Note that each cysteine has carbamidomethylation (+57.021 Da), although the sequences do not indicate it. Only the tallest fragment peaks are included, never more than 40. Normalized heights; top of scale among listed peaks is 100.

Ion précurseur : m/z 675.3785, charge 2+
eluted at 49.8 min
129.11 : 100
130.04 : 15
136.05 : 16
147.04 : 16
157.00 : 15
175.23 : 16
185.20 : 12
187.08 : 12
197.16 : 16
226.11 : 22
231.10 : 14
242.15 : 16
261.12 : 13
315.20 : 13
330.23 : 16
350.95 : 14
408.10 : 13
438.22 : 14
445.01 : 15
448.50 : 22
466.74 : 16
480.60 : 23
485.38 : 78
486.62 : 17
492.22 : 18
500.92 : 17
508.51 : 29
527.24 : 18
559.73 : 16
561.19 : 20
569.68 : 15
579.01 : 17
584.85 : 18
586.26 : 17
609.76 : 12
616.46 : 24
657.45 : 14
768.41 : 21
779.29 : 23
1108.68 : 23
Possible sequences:
- KITEVYMPQLK - 99%
Modified residues: none
Molecular formula: C62H104N14O17S
Theoretical neutral mass: 1348.7425 Da
Mass error: -0.0 ppm
Explained intensity: 37%
Bond coverage: 5 of 10
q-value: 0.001
Species: Fusarium oxysporum
Order not fixed by the main ion series: K1-I2, T3-V5, P8-L10
Interpreted peaks: 129.11 y1-H2O+, 136.05 Y immonium, 147.04 y1+, 242.15 b2+, 315.20 a3+, 485.38 y4+, 616.46 y5+, 779.29 y6+, 1108.68 y9+

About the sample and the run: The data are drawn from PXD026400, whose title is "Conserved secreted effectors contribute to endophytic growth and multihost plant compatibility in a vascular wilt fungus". The sample was taken from Fusarium oxysporum f. sp. lycopersici 4287. Sample conditions: strain: 4287; extract: secreted proteins, 3 kDa cutoff concentrate, in-gel trypsin digest. Peptides were produced with trypsin as the protease. Analysis was carried out on LTQ Orbitrap Elite. MS2 resolution: low (0.5 m/z tolerance).